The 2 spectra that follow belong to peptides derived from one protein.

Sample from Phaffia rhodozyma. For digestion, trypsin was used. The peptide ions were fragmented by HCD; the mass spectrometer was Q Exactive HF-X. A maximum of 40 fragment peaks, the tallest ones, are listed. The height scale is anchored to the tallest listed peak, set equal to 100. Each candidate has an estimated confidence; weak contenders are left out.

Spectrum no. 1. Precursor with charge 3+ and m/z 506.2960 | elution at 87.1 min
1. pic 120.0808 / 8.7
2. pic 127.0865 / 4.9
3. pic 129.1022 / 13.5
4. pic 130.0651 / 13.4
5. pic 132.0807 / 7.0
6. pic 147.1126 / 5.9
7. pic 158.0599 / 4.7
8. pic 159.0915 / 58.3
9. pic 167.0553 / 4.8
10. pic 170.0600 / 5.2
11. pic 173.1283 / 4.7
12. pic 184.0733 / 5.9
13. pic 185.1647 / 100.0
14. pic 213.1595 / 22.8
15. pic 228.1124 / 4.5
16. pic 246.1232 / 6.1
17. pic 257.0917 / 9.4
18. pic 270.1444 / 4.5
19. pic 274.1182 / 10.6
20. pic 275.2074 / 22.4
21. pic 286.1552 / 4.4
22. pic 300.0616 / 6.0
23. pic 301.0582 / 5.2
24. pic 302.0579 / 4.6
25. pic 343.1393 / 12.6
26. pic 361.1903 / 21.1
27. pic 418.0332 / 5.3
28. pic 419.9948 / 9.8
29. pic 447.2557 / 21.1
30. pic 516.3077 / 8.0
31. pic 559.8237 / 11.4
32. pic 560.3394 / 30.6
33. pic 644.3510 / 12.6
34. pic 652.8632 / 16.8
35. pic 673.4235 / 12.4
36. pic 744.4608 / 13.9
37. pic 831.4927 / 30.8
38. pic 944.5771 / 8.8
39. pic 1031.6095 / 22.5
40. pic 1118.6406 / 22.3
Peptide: LVWSSLSAILGDKK
Reliability: secure
Annotated peaks: y1-18 129.1022, y1 147.1126, immonium W 159.0915, a2 185.1647, b2 213.1595, int. WS-28 246.1232, int. WS 274.1182, y2 275.2074, int. VW 286.1552, y4 447.2557, y10^2 516.3077, y11^2 559.8237, y5 560.3394, y12-17^2 644.3510, y12^2 652.8632, y6 673.4235, y7 744.4608, y8 831.4927, y9 944.5771, y10 1031.6095, y11 1118.6406

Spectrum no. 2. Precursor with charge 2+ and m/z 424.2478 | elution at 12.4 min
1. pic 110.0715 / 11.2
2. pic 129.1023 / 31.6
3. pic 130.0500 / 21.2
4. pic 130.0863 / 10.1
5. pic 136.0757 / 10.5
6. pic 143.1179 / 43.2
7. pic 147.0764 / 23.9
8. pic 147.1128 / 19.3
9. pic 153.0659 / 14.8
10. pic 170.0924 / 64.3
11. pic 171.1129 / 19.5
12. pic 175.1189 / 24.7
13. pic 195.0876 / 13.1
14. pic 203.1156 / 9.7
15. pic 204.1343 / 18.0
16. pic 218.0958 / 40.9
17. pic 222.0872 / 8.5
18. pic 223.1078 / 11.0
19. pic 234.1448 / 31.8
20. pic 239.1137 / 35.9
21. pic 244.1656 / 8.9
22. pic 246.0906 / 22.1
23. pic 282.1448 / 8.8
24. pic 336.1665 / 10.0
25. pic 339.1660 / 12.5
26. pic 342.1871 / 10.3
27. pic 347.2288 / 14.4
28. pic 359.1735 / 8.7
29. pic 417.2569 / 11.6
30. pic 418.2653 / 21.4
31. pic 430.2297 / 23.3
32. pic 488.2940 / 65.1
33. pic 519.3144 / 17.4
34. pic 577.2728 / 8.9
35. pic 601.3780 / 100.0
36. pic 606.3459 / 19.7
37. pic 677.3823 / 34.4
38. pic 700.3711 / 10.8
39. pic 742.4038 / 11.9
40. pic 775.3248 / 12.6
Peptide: AVASVTATK
Reliability: secure
Annotated peaks: y1-18 129.1023, y1-17 130.0863, a2 143.1179, y1 147.1128, b2 171.1129, y5 519.3144, y6 606.3459, y7 677.3823

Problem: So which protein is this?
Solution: Adenylate kinase (ADK1, A0A0F7SFP0).

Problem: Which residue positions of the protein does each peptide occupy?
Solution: AVASVTATK (33-41), LVWSSLSAILGDKK (250-263).

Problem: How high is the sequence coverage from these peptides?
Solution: 23 of 263 residues covered (9%).